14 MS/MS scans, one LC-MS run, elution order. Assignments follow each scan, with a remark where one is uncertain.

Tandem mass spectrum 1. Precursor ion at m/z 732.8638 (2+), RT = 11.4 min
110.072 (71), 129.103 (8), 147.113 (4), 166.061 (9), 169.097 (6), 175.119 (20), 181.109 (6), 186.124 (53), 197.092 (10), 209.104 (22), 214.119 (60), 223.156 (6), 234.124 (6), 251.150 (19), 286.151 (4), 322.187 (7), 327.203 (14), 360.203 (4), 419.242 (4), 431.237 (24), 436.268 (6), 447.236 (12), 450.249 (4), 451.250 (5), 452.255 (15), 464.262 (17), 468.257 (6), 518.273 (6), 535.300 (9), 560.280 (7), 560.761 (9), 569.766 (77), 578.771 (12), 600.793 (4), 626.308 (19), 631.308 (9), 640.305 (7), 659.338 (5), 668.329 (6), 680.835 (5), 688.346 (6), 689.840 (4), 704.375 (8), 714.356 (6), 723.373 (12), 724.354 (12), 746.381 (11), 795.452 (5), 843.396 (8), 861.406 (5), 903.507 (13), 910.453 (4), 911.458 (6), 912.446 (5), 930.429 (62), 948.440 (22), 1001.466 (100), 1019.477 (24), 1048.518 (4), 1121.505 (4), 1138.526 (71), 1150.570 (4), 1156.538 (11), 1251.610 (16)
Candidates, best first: not identified

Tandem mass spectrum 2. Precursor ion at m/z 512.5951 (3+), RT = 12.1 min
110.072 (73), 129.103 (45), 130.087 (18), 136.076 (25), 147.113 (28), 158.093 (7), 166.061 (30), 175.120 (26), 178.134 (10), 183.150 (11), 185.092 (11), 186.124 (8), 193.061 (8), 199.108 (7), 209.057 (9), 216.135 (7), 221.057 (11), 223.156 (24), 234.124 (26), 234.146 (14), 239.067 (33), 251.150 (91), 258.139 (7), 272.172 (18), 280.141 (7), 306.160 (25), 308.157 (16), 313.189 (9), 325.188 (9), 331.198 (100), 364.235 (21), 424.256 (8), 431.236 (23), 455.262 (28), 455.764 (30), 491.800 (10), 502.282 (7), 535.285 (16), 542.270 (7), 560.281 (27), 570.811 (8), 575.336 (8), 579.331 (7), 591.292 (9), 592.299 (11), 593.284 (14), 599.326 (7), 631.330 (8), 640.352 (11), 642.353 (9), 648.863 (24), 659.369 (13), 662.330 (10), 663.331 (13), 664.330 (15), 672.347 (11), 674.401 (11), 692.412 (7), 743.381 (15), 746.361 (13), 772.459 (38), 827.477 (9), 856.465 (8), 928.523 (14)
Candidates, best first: {"(+26)-LGHAEQKDEMVPR": 0.60}
Ion assignments: 110.072 [immonium H]; 175.120 [y1]; 272.172 [y2]; 593.284 [y10-NH3^2]; 746.361 [y6]; 662.330 [b6]; 186.124 [y3^2]; 631.330 [y5]; 502.282 [y4]; 158.093 [y1-NH3]

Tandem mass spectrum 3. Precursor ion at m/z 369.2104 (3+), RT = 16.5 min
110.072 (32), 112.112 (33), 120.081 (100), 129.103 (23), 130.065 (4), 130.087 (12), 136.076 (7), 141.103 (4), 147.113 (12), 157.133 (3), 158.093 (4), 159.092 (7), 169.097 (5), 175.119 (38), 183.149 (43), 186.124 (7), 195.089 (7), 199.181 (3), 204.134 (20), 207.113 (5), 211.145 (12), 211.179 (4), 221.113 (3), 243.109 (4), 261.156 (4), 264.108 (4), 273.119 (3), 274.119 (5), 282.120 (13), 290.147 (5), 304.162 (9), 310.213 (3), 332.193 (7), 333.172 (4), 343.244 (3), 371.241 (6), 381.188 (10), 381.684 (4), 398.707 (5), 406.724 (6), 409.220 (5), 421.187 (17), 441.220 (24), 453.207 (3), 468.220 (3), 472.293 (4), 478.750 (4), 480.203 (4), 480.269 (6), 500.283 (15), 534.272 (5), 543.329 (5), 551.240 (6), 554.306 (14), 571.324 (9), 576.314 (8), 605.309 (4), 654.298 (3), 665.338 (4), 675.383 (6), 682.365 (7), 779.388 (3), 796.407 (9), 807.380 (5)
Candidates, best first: {"(+26)-ALVNQLHER": 0.85}
Modifications: an acetaldehyde adduct on the N-terminus; Bonds covered: 7 of 8; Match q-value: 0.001; Protein match: Methylcrotonoyl-CoA carboxylase beta chain, mitochondrial (MCCC2, Q9HCC0)
Ion assignments: 183.149 [a2]; 175.119 [y1]; 110.072 [immonium H]; 441.220 [y3]; 554.306 [y4]; 211.145 [b2]; 796.407 [y6]; 304.162 [y2]; 682.365 [y5]; 398.707 [y6^2]; 158.093 [y1-NH3]; 333.172 [y5-NH3^2]; 665.338 [y5-NH3]; 779.388 [y6-NH3]; 221.113 [y3^2]; 310.213 [b3]

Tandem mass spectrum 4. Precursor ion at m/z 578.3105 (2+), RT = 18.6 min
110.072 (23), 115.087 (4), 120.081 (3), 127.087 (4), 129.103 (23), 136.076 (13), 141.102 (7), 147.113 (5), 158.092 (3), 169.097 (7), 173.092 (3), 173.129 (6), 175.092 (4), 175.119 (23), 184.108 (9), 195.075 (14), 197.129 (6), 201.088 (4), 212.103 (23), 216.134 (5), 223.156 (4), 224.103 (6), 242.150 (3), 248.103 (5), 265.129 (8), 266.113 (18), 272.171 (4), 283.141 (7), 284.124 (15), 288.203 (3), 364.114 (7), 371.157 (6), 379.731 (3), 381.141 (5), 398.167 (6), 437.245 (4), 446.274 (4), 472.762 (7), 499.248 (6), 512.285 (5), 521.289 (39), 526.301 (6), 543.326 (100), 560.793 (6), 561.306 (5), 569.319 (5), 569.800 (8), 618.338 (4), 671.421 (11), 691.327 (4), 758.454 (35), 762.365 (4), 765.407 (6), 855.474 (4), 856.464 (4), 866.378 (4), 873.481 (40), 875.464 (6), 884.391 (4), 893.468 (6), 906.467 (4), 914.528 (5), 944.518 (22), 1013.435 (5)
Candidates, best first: {"NPADSKPGTIR": 0.99}
Modifications: none; Bonds covered: 9 of 10; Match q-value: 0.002
Ion assignments: 543.326 [y5]; 873.481 [y8]; 521.289 [y10^2]; 758.454 [y7]; 175.119 [y1]; 212.103 [b2]; 944.518 [y9]; 266.113 [b3-NH3]; 284.124 [int PAD]; 195.075 [b2-NH3]; 671.421 [y6]; 184.108 [a2]; 265.129 [b3-H2O]; 569.800 [precursor-NH3^2]; 283.141 [b3]; 472.762 [y9^2]; 169.097 [int PA]; 141.102 [int PA-CO]; 398.167 [b4]; 526.301 [y5-NH3]; 371.157 [int PADS]; 381.141 [b4-NH3]; 216.134 [int SK]; 512.285 [y10-H2O^2]; 855.474 [y8-H2O]; 446.274 [y4]; 437.245 [y8^2]; 158.092 [y1-NH3]; 288.203 [y2]; 379.731 [y7^2]

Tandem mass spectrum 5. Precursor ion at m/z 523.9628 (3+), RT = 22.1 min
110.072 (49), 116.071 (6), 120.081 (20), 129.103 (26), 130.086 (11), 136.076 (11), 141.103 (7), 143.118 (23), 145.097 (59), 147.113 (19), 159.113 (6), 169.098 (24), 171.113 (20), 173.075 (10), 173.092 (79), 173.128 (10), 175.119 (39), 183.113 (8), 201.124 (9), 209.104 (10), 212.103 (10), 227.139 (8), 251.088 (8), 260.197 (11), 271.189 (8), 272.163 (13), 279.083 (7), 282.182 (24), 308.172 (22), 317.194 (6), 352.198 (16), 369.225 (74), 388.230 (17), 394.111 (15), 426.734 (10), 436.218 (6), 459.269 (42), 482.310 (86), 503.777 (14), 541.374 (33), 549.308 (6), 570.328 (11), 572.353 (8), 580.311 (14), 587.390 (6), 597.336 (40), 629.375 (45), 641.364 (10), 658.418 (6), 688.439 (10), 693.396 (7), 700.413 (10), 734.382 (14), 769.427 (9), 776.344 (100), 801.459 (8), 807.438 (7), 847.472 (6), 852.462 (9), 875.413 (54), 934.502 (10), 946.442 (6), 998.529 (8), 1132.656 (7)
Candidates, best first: {"(ac)-KGTGIAAQTAGIAAAAR": 0.30}
Ion assignments: 629.375 [y7]; 459.269 [y5]; 175.119 [y1]; 143.118 [a1]; 171.113 [b1]; 388.230 [y4]; 272.163 [int TGI]; 570.328 [b6]; 700.413 [y8]; 641.364 [b7]; 426.734 [b9-H2O^2]; 769.427 [b8]; 852.462 [b9-H2O]; 801.459 [y9]; 998.529 [b11]; 572.353 [y6]; 317.194 [y3]

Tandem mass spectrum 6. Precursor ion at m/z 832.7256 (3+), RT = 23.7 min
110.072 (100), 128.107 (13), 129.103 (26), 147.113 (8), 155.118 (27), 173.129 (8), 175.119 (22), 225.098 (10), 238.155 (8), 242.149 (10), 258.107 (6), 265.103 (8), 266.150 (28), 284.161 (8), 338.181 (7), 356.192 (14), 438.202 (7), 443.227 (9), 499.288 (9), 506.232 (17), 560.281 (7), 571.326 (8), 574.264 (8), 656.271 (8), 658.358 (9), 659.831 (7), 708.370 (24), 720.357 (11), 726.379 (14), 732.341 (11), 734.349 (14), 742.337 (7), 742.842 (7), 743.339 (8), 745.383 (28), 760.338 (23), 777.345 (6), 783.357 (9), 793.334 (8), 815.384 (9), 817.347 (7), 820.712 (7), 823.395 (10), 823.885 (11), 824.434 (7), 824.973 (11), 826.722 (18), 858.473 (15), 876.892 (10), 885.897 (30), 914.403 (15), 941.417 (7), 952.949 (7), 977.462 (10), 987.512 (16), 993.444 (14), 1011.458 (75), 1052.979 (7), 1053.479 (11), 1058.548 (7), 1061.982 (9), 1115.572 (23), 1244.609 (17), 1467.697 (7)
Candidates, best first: {"(ac)-LQGQKEPGDQGPAHPPGADMSHSL": 0.40}
Ion assignments: 110.072 [immonium H]; 1011.458 [y10]; 885.897 [y18^2]; 266.150 [b2-H2O]; 708.370 [b6-H2O]; 826.722 [precursor-H2O^3]; 506.232 [y10^2]; 914.403 [y9]; 356.192 [y3]; 734.349 [b14-H2O^2]; 993.444 [y10-H2O]; 726.379 [b6]; 128.107 [a1]; 977.462 [b9-H2O]; 225.098 [int SH]; 876.892 [y18-H2O^2]; 1061.982 [b21-H2O^2]; 443.227 [y4]; 574.264 [y5]; 743.339 [y15-H2O^2 2nd isotope]; 284.161 [b2]; 438.202 [int PPGAD]; 817.347 [y8]; 338.181 [y3-H2O]; 742.842 [y15-H2O^2 isotope]; 952.949 [b19-H2O^2]; 1467.697 [b14-H2O]; 941.417 [y19-H2O^2]; 742.337 [y15-H2O^2]

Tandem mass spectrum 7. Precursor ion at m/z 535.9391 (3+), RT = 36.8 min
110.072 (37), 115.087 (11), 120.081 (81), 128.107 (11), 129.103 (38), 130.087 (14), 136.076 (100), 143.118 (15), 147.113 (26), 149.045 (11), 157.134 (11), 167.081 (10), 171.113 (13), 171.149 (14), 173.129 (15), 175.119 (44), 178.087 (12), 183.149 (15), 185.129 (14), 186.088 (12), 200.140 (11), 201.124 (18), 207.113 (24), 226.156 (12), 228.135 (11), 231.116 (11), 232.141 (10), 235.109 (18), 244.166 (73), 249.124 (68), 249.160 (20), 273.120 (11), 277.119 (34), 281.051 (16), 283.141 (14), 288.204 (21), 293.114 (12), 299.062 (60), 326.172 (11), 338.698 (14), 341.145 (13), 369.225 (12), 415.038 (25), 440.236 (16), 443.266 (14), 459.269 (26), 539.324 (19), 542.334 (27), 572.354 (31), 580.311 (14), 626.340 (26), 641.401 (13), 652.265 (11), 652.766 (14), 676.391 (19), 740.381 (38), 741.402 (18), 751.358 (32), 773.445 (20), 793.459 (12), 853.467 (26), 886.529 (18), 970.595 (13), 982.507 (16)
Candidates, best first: {"(ac)-AYIAYELNSVQHR": 0.75}
Ion assignments: 136.076 [immonium Y]; 249.124 [a2]; 175.119 [y1]; 740.381 [y6]; 110.072 [immonium H]; 277.119 [b2]; 626.340 [y5]; 853.467 [y7]; 982.507 [y8]; 440.236 [y3]

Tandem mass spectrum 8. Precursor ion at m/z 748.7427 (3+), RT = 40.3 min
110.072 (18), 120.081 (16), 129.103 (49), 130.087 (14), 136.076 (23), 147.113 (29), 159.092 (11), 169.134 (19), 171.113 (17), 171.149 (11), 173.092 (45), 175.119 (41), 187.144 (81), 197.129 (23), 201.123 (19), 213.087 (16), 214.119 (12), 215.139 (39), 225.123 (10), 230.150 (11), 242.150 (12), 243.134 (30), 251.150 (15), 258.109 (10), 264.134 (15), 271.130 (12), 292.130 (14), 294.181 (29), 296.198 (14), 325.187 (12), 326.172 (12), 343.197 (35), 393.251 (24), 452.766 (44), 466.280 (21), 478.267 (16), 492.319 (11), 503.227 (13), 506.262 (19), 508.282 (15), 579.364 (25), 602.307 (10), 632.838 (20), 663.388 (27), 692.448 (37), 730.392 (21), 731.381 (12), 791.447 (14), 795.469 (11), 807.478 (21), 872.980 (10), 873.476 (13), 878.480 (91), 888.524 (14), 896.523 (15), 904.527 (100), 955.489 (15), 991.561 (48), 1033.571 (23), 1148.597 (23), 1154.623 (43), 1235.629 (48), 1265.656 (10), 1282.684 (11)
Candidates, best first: {"(ac)-DLTKPVVTISDEPDILYKR": 0.75}
Ion assignments: 904.527 [y7]; 1235.629 [y10]; 452.766 [y7^2]; 175.119 [y1]; 692.448 [y5]; 243.134 [a2]; 579.364 [y4]; 136.076 [immonium Y]; 1148.597 [y9]; 1033.571 [y8]; 466.280 [y3]; 807.478 [y6]; 508.282 [y8-H2O^2]; 296.198 [int PVV]; 873.476 [y15^2 isotope]; 271.130 [b2]; 326.172 [int PDI]; 795.469 [b7]; 872.980 [y15^2]

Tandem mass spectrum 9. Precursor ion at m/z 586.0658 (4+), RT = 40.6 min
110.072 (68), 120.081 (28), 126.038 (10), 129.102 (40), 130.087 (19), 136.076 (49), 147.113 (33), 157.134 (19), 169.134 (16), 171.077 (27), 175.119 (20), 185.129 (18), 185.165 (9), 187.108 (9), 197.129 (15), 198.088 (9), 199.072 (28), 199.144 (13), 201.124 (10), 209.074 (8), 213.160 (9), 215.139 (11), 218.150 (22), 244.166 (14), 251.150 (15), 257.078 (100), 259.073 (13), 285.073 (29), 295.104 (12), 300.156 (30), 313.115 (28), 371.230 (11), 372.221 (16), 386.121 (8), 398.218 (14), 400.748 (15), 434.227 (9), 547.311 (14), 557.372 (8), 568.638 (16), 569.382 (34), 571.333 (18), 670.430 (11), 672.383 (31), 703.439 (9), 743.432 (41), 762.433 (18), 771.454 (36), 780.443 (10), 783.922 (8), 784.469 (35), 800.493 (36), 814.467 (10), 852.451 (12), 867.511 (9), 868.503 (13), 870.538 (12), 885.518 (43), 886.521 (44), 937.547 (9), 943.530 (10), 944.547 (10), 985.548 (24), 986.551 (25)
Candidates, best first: {"(+26)-DGNVLLHEMQIQHPTASLIAK": 0.30}
Ion assignments: 110.072 [immonium H]; 129.102 [y1-H2O]; 800.493 [y8]; 147.113 [y1]; 313.115 [b3]; 199.072 [b2]; 171.077 [a2]; 218.150 [y2]; 130.087 [y1-NH3]; 568.638 [y15^3]; 400.748 [y8^2]; 295.104 [b3-H2O]; 852.451 [y15^2]; 201.124 [y2-NH3]; 703.439 [y7]; 937.547 [y9]; 783.922 [y14^2]

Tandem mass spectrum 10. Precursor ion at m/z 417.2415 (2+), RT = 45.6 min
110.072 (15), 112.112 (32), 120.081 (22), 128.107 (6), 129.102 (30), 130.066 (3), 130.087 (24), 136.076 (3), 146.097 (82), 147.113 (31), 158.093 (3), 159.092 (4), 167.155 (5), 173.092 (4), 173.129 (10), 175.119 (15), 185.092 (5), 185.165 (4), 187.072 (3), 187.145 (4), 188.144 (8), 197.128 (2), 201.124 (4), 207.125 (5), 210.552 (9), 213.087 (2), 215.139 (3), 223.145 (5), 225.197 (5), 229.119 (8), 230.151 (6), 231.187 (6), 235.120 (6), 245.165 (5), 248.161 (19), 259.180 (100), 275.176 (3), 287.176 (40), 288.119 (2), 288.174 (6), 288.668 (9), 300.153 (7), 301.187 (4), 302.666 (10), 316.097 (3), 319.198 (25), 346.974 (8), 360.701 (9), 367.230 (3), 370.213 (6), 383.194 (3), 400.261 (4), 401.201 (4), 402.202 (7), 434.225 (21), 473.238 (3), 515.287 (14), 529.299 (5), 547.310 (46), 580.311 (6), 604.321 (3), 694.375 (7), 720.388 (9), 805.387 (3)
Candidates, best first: {"(+26)-FIGELTK": 0.55, "LDFPLTK": 0.15}
Ion assignments (first sequence): 259.180 [a2]; 146.097 [a1]; 547.310 [y5]; 287.176 [b2]; 147.113 [y1]; 129.102 [y1-H2O]; 130.087 [y1-NH3]; 120.081 [immonium F]; 248.161 [y2]; 300.153 [int IGE]; 230.151 [y2-H2O]; 529.299 [y5-H2O]; 187.145 [int LT-CO]; 401.201 [int GELT]; 187.072 [int GE]; 215.139 [int LT]; 473.238 [b4]; 197.128 [int LT-H2O]

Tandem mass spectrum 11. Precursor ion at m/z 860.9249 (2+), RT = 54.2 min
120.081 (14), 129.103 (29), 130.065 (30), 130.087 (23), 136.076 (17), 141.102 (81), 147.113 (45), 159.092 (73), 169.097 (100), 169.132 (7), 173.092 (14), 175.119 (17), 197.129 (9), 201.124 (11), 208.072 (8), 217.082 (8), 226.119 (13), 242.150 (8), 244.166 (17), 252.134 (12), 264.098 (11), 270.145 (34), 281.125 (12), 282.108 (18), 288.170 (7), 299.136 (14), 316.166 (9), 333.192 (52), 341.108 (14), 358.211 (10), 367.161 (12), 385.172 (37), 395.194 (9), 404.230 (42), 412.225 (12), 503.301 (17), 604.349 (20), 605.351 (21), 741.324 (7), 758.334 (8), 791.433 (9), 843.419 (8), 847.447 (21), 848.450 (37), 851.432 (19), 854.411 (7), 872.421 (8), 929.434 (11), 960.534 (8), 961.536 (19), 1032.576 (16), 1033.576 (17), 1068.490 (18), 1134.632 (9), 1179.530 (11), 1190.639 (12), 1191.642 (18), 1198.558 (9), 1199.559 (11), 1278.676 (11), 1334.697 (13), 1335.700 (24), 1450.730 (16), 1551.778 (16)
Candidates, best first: {"(ac)-QQLLQGYDMLMNPK": 0.40}
Ion assignments: 147.113 [y1]; 129.103 [y1-H2O]; 130.087 [y1-NH3]; 282.108 [b2-NH3]; 1068.490 [y9]; 244.166 [y2]; 136.076 [immonium Y]; 299.136 [b2]; 412.225 [b3]; 281.125 [b2-H2O]; 1179.530 [y10-NH3]; 358.211 [y3]; 395.194 [b3-NH3]

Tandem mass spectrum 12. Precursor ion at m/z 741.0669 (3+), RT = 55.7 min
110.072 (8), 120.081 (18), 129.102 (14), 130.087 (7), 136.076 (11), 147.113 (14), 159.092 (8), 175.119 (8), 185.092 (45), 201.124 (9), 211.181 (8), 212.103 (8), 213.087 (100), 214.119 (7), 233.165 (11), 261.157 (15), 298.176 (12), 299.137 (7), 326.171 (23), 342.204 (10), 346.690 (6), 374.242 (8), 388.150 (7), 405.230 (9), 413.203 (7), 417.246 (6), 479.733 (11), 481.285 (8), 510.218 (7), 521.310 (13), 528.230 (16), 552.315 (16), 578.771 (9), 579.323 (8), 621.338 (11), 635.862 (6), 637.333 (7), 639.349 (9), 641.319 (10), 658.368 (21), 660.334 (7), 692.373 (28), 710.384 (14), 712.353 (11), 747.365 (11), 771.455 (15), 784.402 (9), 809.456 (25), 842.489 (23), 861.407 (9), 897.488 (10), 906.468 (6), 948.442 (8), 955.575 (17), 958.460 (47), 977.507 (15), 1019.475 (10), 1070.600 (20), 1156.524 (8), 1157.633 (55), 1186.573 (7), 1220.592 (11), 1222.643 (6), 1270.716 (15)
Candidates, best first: {"(+26)-LVGQGASAVLLDLPNSGGEAQAK": 0.80}
Ion assignments: 958.460 [y10]; 692.373 [b8-H2O]; 809.456 [b9]; 326.171 [int DLP]; 552.315 [b6]; 710.384 [b8]; 147.113 [y1]; 129.102 [y1-H2O]; 479.733 [y10^2]; 621.338 [b7-H2O]; 747.365 [y8]; 342.204 [int LLD]; 861.407 [y9]; 639.349 [b7]; 201.124 [y2-NH3]; 211.181 [a2]; 1186.573 [y12]; 660.334 [y7]; 130.087 [y1-NH3]; 299.137 [int PNS]; 417.246 [y4]

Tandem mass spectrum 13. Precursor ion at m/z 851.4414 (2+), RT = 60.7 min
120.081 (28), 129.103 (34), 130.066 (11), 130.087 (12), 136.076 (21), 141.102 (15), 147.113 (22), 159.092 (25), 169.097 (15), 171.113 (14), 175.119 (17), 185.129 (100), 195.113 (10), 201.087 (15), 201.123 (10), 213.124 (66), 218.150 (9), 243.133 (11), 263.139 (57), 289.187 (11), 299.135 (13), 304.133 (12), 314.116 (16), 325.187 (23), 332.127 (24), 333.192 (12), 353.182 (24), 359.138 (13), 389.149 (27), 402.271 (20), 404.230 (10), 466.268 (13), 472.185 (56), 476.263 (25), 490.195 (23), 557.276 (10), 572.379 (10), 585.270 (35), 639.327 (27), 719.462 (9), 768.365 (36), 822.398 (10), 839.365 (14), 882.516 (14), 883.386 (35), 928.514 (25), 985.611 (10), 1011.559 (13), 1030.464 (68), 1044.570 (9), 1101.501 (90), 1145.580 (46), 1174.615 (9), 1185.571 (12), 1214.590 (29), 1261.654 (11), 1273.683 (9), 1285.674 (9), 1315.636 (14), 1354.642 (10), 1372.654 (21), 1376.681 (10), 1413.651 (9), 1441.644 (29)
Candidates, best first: {"(ac)-AVLDSYEYFAVLAAK": 0.70}
Ion assignments: 185.129 [a2]; 213.124 [b2]; 129.103 [y1-H2O]; 120.081 [immonium F]; 147.113 [y1]; 136.076 [immonium Y]; 402.271 [y4]; 882.516 [y8]; 1011.559 [y9]; 130.087 [y1-NH3]; 1261.654 [y11]; 289.187 [y3]; 195.113 [b2-H2O]; 1376.681 [y12]; 572.379 [y6]; 201.123 [y2-NH3]; 1174.615 [y10]; 218.150 [y2]

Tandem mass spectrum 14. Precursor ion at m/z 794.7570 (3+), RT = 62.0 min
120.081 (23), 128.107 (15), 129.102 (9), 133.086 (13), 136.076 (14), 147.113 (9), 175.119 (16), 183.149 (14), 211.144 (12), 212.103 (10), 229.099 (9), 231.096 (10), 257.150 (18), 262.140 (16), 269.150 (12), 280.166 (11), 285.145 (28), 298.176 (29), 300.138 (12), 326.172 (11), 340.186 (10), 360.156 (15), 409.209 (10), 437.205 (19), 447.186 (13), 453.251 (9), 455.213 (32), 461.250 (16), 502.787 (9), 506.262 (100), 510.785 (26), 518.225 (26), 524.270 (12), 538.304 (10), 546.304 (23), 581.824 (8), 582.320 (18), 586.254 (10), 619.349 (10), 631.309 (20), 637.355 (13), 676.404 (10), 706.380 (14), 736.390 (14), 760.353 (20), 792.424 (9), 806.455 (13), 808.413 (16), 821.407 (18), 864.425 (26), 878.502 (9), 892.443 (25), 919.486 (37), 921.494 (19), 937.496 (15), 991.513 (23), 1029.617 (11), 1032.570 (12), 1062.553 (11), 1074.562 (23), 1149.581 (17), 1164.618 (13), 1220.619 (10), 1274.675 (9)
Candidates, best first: {"(ac)-IEPLSPELVAAASAVADSLPFDK": 0.80}
Ion assignments: 506.262 [y4]; 298.176 [int PLS]; 285.145 [b2]; 892.443 [y8]; 120.081 [immonium F]; 991.513 [y9]; 921.494 [b8]; 821.407 [y7]; 257.150 [a2]; 582.320 [b5]; 1149.581 [y11]; 262.140 [y2]; 808.413 [b7]; 128.107 [a1]; 360.156 [int PFD]; 706.380 [y6]; 637.355 [int PLSPEL]; 524.270 [int PLSPE]; 1062.553 [y10]; 280.166 [int PLS-H2O]; 1220.619 [y12]; 619.349 [y5]; 409.209 [y3]; 340.186 [int EPL]; 147.113 [y1]; 129.102 [y1-H2O]

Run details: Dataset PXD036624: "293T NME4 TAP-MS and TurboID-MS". The analysed material came from Homo sapiens. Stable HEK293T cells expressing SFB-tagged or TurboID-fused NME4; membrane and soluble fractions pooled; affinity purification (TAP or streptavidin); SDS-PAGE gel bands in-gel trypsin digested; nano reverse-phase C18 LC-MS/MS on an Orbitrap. Experimental condition: strain: HEK293T; material: cells; treatment: bait: NME4. The peptides come from proteins digested with trypsin. Recorded with HCD fragmentation (instrument: Q Exactive HF).